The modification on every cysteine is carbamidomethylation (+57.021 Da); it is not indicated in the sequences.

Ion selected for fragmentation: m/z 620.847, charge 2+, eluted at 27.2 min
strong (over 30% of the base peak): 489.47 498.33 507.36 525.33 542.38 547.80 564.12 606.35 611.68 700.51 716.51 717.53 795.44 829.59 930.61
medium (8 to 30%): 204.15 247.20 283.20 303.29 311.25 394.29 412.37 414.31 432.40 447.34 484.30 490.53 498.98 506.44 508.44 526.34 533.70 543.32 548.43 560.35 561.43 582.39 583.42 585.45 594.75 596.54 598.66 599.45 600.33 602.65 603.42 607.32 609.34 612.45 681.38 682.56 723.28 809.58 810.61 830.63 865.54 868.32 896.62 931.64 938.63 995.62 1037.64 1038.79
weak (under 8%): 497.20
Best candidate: not identified

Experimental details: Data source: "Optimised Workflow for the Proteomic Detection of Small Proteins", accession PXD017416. Sample origin: Bacillus subtilis subsp. subtilis str. 168. Recorded for this sample: strain: 168 trp+; material: cells (intracellular proteins); extract: Lys-C digest; method: LTQ Orbitrap Elite, CID. Tandem mass spectra were obtained by CID. Fragment masses are of low resolution, good to about 0.5 m/z.